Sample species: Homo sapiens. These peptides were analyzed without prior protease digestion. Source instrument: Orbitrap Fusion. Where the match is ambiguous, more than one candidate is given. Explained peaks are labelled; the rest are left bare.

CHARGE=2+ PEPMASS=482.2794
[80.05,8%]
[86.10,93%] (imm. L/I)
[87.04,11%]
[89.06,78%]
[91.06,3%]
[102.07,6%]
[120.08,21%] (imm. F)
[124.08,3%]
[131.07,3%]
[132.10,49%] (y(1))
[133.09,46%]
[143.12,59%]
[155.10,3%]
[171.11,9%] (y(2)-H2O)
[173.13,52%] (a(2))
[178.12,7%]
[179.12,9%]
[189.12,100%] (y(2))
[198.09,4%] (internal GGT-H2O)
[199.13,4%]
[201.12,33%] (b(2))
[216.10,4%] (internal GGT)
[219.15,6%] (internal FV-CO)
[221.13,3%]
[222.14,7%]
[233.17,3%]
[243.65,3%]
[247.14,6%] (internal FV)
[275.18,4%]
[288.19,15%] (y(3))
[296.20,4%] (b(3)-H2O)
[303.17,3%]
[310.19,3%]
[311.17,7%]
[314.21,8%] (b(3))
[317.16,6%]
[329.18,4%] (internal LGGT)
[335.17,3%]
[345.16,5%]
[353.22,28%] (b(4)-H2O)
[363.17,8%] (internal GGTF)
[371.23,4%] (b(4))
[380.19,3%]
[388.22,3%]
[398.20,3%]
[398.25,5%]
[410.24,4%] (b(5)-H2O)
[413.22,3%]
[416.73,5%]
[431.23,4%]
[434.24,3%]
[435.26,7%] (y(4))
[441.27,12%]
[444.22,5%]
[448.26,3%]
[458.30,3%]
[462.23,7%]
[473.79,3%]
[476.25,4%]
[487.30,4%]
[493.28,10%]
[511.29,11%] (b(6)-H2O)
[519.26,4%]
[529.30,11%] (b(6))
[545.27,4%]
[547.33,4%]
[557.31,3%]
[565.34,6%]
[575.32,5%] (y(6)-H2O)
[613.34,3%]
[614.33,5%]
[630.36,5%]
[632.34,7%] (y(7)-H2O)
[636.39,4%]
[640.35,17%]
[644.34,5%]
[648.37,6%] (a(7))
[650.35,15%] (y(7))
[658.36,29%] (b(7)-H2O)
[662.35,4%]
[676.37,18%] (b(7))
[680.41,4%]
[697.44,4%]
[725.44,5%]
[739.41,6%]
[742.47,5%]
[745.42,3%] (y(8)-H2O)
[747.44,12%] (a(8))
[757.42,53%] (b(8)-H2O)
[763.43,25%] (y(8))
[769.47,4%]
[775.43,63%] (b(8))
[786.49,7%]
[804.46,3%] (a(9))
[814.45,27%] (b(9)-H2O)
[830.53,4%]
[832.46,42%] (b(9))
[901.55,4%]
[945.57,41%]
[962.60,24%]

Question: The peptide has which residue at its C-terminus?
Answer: Residue: leucine or isoleucine (L/I).

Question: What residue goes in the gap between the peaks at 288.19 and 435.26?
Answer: It works out to 147.07, which fits phenylalanine (F) (residue mass 147.07).

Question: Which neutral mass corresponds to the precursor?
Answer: 962.544 Da, found by subtracting 1.00728 from the m/z and multiplying the difference by 2.

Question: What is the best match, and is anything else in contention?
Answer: SLLGGTFVGI (prob. 99%)